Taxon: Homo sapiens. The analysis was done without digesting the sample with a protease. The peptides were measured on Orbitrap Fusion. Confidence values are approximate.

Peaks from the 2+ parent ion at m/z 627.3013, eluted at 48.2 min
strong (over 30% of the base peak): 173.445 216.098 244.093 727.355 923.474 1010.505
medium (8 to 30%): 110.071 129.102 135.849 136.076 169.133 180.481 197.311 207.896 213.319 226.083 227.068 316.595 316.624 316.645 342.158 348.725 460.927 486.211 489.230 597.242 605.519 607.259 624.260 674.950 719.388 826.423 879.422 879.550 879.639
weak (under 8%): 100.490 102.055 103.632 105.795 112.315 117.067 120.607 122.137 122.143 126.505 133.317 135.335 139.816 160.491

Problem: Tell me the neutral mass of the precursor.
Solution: M = (m/z − 1.00728) × 2 = 1252.588 Da.

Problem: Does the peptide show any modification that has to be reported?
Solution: No reportable modification.

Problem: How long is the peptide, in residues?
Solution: 11 residues in total.

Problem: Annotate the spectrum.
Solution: 102.055 = imm(E), 110.071 = imm(H), 216.098 = a2, 226.083 = b2-H2O, 227.068 = b2-NH3, 244.093 = b2, 342.158 = y2, 486.211 = y4, 597.242 = y5-NH3, 727.355 = y6, 826.423 = y7, 923.474 = y8, 1010.505 = y9

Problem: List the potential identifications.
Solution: NESPVLQSGHW, confident

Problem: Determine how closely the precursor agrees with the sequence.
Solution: We calculate m/z 627.2991, so the error is +3.5 ppm.

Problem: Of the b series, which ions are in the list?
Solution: b2.

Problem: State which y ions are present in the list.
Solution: y2, y4, y6, y7, y8 and y9.